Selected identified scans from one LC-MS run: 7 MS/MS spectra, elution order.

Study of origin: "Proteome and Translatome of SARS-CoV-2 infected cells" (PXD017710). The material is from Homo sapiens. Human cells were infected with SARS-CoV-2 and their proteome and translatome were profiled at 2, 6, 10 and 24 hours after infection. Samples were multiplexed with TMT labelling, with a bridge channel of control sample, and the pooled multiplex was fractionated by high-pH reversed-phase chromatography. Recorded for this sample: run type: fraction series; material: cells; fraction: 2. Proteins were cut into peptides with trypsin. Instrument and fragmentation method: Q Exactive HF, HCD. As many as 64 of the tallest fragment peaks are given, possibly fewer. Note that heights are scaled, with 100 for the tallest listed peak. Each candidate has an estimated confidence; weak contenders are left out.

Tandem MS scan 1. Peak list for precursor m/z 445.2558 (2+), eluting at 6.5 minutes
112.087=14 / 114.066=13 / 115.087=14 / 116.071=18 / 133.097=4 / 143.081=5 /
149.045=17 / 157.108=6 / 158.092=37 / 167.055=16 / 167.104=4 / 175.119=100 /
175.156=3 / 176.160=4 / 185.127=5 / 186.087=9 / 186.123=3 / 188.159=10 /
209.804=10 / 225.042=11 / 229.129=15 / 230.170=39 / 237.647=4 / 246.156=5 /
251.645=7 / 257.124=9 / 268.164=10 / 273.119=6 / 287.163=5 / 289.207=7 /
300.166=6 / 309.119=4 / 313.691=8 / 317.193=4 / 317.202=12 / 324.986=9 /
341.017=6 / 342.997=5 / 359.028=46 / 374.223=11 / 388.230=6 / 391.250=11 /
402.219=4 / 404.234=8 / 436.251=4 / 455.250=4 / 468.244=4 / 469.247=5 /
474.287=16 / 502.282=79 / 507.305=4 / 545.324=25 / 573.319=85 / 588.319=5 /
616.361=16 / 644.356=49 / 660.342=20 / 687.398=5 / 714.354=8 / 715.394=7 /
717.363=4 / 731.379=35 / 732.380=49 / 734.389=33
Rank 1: [+229.1629]-SGQAAAR
Estimated probability: 99%
Explained peaks: 175.12 = y1, 246.16 = y2, 317.19 = y3, 388.23 = y4, 317.20 = b1, 374.22 = b2, 502.28 = b3, 573.32 = b4, 644.36 = b5, 715.39 = b6, 157.11 = y1-H2O, 158.09 = y1-NH3, 229.13 = y2-NH3, 300.17 = y3-NH3, 289.21 = a1, 474.29 = a3, 545.32 = a4, 616.36 = a5, 687.40 = a6, 436.25 = prec-H2O^2, 115.09 = internal AA-CO, 143.08 = internal AA, 186.09 = internal GQ, 257.12 = internal GQA, 112.09 = Imm-R-NH3, 230.17 = intact tag

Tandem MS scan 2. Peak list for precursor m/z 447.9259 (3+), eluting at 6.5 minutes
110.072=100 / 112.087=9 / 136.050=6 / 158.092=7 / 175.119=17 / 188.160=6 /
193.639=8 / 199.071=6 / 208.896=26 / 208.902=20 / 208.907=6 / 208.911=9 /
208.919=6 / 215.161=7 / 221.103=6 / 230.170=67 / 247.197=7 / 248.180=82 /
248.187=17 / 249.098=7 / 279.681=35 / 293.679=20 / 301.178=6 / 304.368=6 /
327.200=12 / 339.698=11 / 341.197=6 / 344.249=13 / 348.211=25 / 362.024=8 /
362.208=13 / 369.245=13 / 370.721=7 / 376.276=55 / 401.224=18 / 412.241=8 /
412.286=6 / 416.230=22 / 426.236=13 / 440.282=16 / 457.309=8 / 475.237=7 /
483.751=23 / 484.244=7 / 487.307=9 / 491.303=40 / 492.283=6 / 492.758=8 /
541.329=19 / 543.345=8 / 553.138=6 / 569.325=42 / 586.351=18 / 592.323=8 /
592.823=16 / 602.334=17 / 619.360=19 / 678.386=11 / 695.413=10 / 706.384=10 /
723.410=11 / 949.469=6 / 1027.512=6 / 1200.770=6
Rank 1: [+229.1629]-RAEHQDK[+229.1629]
Estimated probability: 99%
Explained peaks: 376.28 = y1, 491.30 = y2, 619.36 = y3, 193.64 = b1^2, 457.31 = b2, 586.35 = b3, 293.68 = b3^2, 723.41 = b4, 362.21 = b4^2, 426.24 = b5^2, 483.75 = b6^2, 602.33 = y3-NH3, 301.18 = y3-H2O^2, 440.28 = b2-NH3, 569.33 = b3-NH3, 706.38 = b4-NH3, 949.47 = b6-NH3, 475.24 = b6-NH3^2, 695.41 = a4, 110.07 = Imm-H, 112.09 = Imm-R-NH3, 230.17 = intact tag

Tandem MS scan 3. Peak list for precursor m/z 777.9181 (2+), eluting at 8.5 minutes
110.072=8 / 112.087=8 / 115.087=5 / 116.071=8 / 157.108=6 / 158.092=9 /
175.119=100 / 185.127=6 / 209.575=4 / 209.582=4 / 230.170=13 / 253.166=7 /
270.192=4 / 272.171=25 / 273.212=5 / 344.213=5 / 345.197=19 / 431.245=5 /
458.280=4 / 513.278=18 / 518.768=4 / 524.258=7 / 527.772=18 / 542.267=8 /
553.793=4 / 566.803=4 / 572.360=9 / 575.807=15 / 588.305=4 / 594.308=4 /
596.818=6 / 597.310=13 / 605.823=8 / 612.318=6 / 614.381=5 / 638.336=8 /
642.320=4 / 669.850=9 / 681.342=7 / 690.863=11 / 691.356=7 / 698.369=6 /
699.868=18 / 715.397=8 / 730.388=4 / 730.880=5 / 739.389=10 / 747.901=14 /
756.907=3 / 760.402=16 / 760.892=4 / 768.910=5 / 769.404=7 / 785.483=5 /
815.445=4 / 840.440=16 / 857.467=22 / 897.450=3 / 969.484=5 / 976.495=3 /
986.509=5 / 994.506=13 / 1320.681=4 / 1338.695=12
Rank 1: [+229.1629]-DLRQDEHTRR
Estimated probability: 99%
Explained peaks: 175.12 = y1, 698.37 = y5, 605.82 = y9^2, 345.20 = b1, 458.28 = b2, 614.38 = b3, 857.47 = b5, 986.51 = b6, 690.86 = b9^2, 157.11 = y1-H2O, 158.09 = y1-NH3, 681.34 = y5-NH3, 596.82 = y9-H2O^2, 597.31 = y9-NH3^2, 840.44 = b5-NH3, 969.48 = b6-NH3, 768.91 = prec-H2O^2, 769.40 = prec-NH3^2, 270.19 = internal LR, 513.28 = internal LRQD, 524.26 = internal EHTR, 110.07 = Imm-H, 112.09 = Imm-R-NH3, 230.17 = intact tag

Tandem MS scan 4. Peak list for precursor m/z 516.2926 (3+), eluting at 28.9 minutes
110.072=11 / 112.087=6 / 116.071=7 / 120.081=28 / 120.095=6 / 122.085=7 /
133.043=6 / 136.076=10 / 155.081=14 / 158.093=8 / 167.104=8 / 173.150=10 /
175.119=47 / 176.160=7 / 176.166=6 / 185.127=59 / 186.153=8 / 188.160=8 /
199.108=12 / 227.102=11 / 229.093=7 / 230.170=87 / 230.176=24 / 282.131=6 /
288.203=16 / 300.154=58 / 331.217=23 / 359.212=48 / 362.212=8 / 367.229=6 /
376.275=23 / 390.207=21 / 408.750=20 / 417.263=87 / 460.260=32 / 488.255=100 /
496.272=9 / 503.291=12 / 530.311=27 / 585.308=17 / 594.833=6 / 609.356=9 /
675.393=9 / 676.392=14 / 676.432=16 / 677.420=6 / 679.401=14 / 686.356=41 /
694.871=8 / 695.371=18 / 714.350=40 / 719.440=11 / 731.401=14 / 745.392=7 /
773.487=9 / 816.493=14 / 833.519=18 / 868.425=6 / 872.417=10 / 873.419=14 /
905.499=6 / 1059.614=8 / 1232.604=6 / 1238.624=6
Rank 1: [+229.1629]-EEPEPGFK[+229.1629]R
Estimated probability: 99%
Explained peaks: 175.12 = y1, 833.52 = y5, 417.26 = y5^2, 1059.61 = y7, 530.31 = y7^2, 594.83 = y8^2, 359.21 = b1, 488.26 = b2, 585.31 = b3, 714.35 = b4, 868.43 = b6, 158.09 = y1-NH3, 719.44 = y4-NH3, 816.49 = y5-NH3, 408.75 = y5-NH3^2, 331.22 = a1, 460.26 = a2, 686.36 = a4, 155.08 = internal PG, 199.11 = internal EP-CO, 227.10 = internal EP, 112.09 = Imm-R-NH3, 120.08 = Imm-F, 230.17 = intact tag

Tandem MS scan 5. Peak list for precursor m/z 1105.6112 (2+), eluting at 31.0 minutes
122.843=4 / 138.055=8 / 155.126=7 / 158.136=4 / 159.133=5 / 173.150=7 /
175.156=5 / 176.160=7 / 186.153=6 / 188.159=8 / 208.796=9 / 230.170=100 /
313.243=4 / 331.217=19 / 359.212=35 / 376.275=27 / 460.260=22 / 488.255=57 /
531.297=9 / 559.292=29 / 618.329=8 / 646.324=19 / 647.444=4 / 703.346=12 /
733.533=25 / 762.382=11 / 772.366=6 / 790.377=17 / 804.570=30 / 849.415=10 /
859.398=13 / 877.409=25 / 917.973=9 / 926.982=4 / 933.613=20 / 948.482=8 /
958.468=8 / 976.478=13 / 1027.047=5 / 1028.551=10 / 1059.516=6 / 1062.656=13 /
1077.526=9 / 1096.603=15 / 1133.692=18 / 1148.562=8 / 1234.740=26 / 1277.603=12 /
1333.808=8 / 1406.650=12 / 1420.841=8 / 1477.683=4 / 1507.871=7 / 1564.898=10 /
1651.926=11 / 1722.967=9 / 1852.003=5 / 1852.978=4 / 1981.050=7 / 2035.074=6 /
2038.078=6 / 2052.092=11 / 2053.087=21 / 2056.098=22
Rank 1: [+229.1629]-EEASGSSVTAEEAK[+229.1629]K[+229.1629]
Estimated probability: 99%
Explained peaks: 376.28 = y1, 733.53 = y2, 804.57 = y3, 933.61 = y4, 1062.66 = y5, 1133.69 = y6, 1234.74 = y7, 1333.81 = y8, 1420.84 = y9, 1507.87 = y10, 1564.90 = y11, 1651.93 = y12, 1722.97 = y13, 1852.00 = y14, 359.21 = b1, 488.26 = b2, 559.29 = b3, 646.32 = b4, 703.35 = b5, 790.38 = b6, 877.41 = b7, 976.48 = b8, 1077.53 = b9, 1148.56 = b10, 1277.60 = b11, 1406.65 = b12, 1477.68 = b13, 917.97 = b14^2, 772.37 = b6-H2O, 859.40 = b7-H2O, 958.47 = b8-H2O, 1059.52 = b9-H2O, 331.22 = a1, 460.26 = a2, 531.30 = a3, 618.33 = a4, 762.38 = a6, 849.42 = a7, 948.48 = a8, 1096.60 = prec-H2O^2, 230.17 = intact tag

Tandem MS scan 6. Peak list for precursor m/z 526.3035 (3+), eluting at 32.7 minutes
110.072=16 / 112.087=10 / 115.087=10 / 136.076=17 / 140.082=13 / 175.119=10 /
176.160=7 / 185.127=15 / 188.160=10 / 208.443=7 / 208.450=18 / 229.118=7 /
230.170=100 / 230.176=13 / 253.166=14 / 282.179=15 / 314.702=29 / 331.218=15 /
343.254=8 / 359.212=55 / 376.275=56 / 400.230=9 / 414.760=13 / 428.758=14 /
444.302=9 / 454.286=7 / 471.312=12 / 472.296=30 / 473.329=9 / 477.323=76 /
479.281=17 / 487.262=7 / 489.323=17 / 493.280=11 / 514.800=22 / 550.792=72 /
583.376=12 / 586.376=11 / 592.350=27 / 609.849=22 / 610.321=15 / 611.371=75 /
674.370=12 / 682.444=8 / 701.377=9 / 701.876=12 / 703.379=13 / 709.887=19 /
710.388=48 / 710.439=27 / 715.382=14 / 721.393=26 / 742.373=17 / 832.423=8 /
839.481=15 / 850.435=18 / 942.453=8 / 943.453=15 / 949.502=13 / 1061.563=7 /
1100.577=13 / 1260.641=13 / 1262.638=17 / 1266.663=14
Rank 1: [+229.1629]-EIRVEEDTK[+229.1629]
Estimated probability: 99%
Explained peaks: 376.28 = y1, 477.32 = y2, 592.35 = y3, 721.39 = y4, 850.44 = y5, 949.50 = y6, 609.85 = y8^2, 359.21 = b1, 472.30 = b2, 314.70 = b3^2, 428.76 = b5^2, 493.28 = b6^2, 1100.58 = b7, 550.79 = b7^2, 703.38 = y4-H2O, 832.42 = y5-H2O, 454.29 = b2-H2O, 611.37 = b3-NH3, 710.44 = b4-NH3, 839.48 = b5-NH3, 331.22 = a1, 444.30 = a2, 229.12 = internal VE, 112.09 = Imm-R-NH3, 230.17 = intact tag

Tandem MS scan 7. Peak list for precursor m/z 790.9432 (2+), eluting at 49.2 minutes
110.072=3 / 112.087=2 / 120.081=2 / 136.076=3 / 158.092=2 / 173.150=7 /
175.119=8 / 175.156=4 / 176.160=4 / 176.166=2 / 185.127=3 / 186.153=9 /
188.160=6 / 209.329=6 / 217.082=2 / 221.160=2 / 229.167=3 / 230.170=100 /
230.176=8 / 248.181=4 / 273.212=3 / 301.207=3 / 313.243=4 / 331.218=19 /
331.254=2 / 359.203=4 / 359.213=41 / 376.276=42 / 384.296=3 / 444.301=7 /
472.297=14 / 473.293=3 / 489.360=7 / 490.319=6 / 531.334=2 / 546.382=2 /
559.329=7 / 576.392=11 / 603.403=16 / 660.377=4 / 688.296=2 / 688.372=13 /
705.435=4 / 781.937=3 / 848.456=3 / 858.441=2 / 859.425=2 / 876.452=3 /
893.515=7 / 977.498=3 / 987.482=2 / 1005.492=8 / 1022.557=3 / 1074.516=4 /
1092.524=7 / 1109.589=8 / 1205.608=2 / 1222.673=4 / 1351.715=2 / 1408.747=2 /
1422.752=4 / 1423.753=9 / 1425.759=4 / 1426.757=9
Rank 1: [+229.1629]-EISETSESLK[+229.1629]
Estimated probability: 99%
Explained peaks: 376.28 = y1, 489.36 = y2, 576.39 = y3, 705.44 = y4, 893.52 = y6, 1022.56 = y7, 1109.59 = y8, 1222.67 = y9, 359.21 = b1, 472.30 = b2, 559.33 = b3, 688.37 = b4, 876.45 = b6, 1005.49 = b7, 1092.52 = b8, 1205.61 = b9, 858.44 = b6-H2O, 987.48 = b7-H2O, 1074.52 = b8-H2O, 331.22 = a1, 444.30 = a2, 531.33 = a3, 660.38 = a4, 848.46 = a6, 977.50 = a7, 781.94 = prec-H2O^2, 217.08 = internal SE, 230.17 = intact tag